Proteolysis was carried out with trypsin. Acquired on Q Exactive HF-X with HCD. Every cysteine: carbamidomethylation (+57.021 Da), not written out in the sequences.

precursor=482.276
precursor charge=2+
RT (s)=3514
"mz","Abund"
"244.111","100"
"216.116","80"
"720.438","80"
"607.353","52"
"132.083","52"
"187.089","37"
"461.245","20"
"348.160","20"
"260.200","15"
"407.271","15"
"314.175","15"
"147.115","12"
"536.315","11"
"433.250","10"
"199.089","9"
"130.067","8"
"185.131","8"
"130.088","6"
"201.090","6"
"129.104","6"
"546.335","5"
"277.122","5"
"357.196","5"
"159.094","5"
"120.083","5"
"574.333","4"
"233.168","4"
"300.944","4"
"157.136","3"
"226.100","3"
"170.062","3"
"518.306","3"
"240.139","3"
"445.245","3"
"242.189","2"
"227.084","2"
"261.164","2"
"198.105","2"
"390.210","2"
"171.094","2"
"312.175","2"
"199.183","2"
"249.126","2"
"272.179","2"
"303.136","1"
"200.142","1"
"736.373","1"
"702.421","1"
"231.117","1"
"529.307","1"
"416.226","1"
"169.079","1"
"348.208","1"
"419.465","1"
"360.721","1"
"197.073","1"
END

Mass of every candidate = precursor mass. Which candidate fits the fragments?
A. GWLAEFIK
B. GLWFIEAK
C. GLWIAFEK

A
Matched b and y ions by option: 9 for A, 3 for B and 3 for C.

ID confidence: 99%
Labelled peaks:
  120.083 imm F
  129.104 y1-H2O+
  130.088 y1-NH3+
  147.115 y1+
  157.136 int(LA-CO)
  159.094 imm W
  185.131 int(LA)
  201.090 int(AE)
  216.116 a2+
  226.100 b2-H2O+
  233.168 int(FI-CO)
  242.189 y2-H2O+
  244.111 b2+
  249.126 int(EF-CO)
  260.200 y2+
  261.164 int(FI)
  277.122 int(EF)
  314.175 int(LAE)
  348.160 int(AEF)
  357.196 b3+
  360.721 y6++
  390.210 int(EFI)
  407.271 y3+
  461.245 int(LAEF)
  518.306 y4-H2O+
  536.315 y4+
  607.353 y5+
  702.421 y6-H2O+
  720.438 y6+